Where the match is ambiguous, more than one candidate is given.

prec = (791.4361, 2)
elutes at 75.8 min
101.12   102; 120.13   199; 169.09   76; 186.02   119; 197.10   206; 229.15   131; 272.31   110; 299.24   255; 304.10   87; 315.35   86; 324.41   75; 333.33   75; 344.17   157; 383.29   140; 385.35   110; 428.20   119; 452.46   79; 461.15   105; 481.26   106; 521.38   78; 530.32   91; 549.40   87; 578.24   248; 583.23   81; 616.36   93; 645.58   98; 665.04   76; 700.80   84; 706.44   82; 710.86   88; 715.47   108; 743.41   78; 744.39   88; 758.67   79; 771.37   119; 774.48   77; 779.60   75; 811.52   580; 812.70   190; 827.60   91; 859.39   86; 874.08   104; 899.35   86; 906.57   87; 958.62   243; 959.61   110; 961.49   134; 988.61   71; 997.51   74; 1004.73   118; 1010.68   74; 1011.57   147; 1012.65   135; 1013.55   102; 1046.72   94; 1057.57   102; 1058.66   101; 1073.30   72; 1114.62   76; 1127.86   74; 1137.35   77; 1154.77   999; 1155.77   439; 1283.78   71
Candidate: LGQEPVFPVTELPR (0.50); else IGQEPVFPVTELPR (0.50)
Leucine and isoleucine cannot be told apart here.
Precursor neutral mass: 1580.858 Da
Fragment annotation for the leading candidate: 272.31 [y2] | 385.35 [y3] | 811.52 [y7] | 958.62 [y8] | 1057.57 [y9] | 1154.77 [y10] | 1283.78 [y11] | 706.44 [y12++] | 299.24 [b3] | 428.20 [b4] | 771.37 [b7] | 743.41 [a7] | 120.13 [F immonium] | 812.70 [y7 13C] | 959.61 [y8 13C] | 1155.77 [y10 13C]

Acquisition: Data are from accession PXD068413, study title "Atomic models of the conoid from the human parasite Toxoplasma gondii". Sample organism: Toxoplasma gondii. Digestion was done with trypsin. Acquisition was done on Orbitrap Eclipse. MS2 resolution: low (0.5 m/z tolerance).